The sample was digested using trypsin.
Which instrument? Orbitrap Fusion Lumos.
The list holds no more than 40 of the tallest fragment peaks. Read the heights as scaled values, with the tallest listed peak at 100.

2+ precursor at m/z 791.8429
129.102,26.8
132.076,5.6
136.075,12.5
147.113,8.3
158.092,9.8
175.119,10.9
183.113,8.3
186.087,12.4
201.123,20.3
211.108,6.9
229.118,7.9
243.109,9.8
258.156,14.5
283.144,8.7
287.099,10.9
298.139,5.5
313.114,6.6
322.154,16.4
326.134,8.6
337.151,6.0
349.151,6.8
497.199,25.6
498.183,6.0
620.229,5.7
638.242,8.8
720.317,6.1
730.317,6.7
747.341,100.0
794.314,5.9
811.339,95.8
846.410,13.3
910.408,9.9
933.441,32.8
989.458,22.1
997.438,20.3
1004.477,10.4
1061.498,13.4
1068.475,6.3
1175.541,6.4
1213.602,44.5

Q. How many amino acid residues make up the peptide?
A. Its length is 14 residues.

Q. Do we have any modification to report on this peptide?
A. Modified: yes (oxidation on M13).

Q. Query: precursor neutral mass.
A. Taking the proton mass 1.00728 off the m/z and then multiplying by 2 gives 1581.671 Da.

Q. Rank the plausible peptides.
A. EVDNGASVPYNDM(ox)R
Probability: 99%

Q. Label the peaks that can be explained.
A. {"y6-CH4SO": 747.341, "y6": 811.339, "y8-CH4SO": 933.441, "b5-H2O": 497.199, "y8": 997.438, "a2": 201.123, "y2": 322.154, "y2-CH4SO": 258.156, "y10-CH4SO": 1061.498, "y7-CH4SO": 846.410, "imm. Y": 136.075, "internal DNG": 287.099, "y1": 175.119, "y9-CH4SO": 1004.477, "y7": 910.408, "internal NGA": 243.109, "y1-NH3": 158.092, "b3-H2O": 326.134, "b2": 229.118, "b2-H2O": 211.108, "y11-CH4SO": 1175.541, "y9": 1068.475, "b5-NH3": 498.183, "y6-NH3": 794.314}

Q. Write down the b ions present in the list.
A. b2.